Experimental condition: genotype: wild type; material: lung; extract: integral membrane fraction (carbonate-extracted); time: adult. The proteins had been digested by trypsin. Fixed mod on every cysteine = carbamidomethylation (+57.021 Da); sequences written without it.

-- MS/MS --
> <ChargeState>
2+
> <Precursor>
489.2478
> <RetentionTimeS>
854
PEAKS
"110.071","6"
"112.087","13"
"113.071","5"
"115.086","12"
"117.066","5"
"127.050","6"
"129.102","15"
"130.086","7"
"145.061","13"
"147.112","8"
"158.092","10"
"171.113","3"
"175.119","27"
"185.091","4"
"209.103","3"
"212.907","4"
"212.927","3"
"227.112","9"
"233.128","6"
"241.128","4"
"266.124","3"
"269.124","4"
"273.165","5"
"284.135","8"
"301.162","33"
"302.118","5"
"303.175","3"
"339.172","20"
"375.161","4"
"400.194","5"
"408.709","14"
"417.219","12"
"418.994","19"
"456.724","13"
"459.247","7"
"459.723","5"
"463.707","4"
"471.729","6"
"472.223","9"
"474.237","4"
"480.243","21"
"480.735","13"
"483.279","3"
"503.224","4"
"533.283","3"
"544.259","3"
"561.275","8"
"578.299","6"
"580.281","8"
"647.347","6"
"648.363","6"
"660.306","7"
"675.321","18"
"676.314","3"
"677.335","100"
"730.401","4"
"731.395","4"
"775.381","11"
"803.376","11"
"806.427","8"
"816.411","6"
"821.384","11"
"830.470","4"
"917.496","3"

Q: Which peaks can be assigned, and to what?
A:
- y_1 +R, 175.119
- y_2 +Q, 303.175
- y_3 +N, 417.219
- y_4 +Y, 580.281
- y_5 +P, 677.335
- y_5(2+), 339.172
- b_2 +GS, 145.061
- b_3 +R, 301.162
- b_5 +PY, 561.275
- b_6 +N, 675.321
- b_7 +Q, 803.376
- y_1-NH3, 158.092
- y_3-NH3, 400.194
- y_5-NH3, 660.306
- y_6-NH3, 816.411
- y_6-NH3(2+), 408.709
- b_2-H2O, 127.050
- b_3-NH3, 284.135
- b_5-NH3, 544.259
- a_2, 117.066
- a_3, 273.165
- a_5, 533.283
- a_7, 775.381
- precursor-H2O(2+), 480.243
- precursor-NH3(2+), 480.735
- internal PYNQ, 503.224
- imm R-NH3, 112.087

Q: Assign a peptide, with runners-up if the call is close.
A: GSRPYNQR
Certainty: very strong, 99%

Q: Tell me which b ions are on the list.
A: b2, b3, b5, b6 and b7.

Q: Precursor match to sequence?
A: Since the calculated m/z is 489.2492, the error works out to -2.9 ppm.

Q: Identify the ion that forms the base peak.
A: m/z 677.335 corresponds to y_5, i.e. the last 5 residues (PYNQR), charge 1+.

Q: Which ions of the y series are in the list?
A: y1, y2, y3, y4 and y5.